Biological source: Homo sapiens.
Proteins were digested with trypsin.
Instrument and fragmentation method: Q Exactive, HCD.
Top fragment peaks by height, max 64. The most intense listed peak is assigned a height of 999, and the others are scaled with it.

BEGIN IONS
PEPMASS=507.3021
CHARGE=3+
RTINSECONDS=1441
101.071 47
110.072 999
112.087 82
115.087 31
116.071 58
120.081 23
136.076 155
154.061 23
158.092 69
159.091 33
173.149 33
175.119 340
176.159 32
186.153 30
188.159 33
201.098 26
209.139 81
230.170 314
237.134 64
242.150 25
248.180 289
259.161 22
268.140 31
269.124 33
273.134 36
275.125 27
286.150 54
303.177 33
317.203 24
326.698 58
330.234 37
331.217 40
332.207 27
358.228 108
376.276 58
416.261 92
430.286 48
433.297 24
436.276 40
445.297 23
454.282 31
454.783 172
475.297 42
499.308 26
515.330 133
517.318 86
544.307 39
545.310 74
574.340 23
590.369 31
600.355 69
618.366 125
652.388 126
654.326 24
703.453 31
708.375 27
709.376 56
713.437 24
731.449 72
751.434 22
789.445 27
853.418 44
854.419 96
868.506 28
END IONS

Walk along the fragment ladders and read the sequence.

For the precursor at m/z 507.3021 in charge state 3+, the neutral mass is 1518.884 Da.

Take water plus a proton (19.018) as the start and read the y series from the C-terminus:
y1 175.119: +156.101 = R
y2 303.177: +128.058 = Q
y3 416.261: +113.084 = L/I
y4 515.330: +99.069 = V
y5 652.388: +137.058 = H
y6 789.445: +137.057 = H
Last y ion to whole peptide (MH+): 730.45 = a gap (residues unknown)

b ladder, read from the N-terminal end, beginning with a proton (1.007):
b1 331.217: +330.210 = T with the terminal +229.16
b2 430.286: +99.069 = V
b3 517.318: +87.032 = S
b4 618.366: +101.048 = T
b5 731.449: +113.083 = L/I
b6 868.506: +137.057 = H

Peptide: (+229.16)-TVSTLHHVLQR | calculated mass: 1518.883 Da. The ladders do not distinguish L from I.

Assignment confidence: secure, 99%
Fragment matches:
- imm Q, 101.071
- imm H, 110.072
- imm R-NH3, 112.087
- y1-NH3, 158.092
- y1, 175.119
- int(HV-CO), 209.139
- tag ion, 230.170
- int(HV), 237.134
- int(LQ), 242.150
- int(HH), 275.125
- y2-NH3, 286.150
- y2, 303.177
- y5²⁺, 326.698
- b1, 331.217
- y3, 416.261
- b2, 430.286
- b3-H2O, 499.308
- y4, 515.330
- b3, 517.318
- a4, 590.369
- b4-H2O, 600.355
- b4, 618.366
- y5, 652.388
- a5, 703.453
- b5-H2O, 713.437
- b5, 731.449
- y6, 789.445
- b6, 868.506